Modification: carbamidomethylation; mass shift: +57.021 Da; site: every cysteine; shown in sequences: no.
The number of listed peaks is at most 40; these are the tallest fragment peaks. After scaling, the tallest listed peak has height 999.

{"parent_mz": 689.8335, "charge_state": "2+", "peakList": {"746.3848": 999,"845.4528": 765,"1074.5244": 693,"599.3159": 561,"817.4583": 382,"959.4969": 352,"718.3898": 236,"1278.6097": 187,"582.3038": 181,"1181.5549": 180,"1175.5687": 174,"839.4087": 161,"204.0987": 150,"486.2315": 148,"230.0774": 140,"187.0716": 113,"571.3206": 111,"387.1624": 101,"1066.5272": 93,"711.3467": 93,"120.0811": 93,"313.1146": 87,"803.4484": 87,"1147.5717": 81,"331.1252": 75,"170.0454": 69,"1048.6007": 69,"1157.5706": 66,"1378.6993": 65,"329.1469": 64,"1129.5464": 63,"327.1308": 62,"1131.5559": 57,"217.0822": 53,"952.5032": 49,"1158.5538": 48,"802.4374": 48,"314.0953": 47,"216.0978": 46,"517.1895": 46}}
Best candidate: DRDVLFVNDTNA
Reliability: 0.99
Chemical formula: C58H91N17O22 | Calculated monoisotopic mass: 1377.6525 Da | Matched intensity: 79% | Bond coverage: 8 of 11 | Protein's organism: Trichoplusia ni | Precursor neutral mass: 1377.652 Da | Order not shown by the fragments: D1-D3, N11-A12
Ions assigned:
746.3848,b6
845.4528,b7
1074.5244,b9
599.3159,b5
817.4583,a7
959.4969,b8
718.3898,a6
1175.5687,b10
204.0987,y2
486.2315,b4
230.0774,internal ND
187.0716,y2-NH3
571.3206,a5
387.1624,b3
120.0811,Imm-F
313.1146,internal NDT-H2O
1147.5717,a10
331.1252,internal NDT
1157.5706,b10-H2O
329.1469,internal VND
217.0822,internal DT
1158.5538,b10-NH3
216.0978,internal TN
517.1895,y5-NH3

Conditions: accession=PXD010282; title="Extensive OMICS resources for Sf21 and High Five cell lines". The study's record names Spodoptera frugiperda and Trichoplusia ni. Sample conditions: strain: High Five; material: cells; extract: tryptic peptides, high pH reversed-phase prefractionated; method: MaxQuant Andromeda peak list, HCD FTMS. Proteolytic enzyme: trypsin. Fragment m/z values are singly charged equivalents where a charge could be assigned, and as recorded otherwise.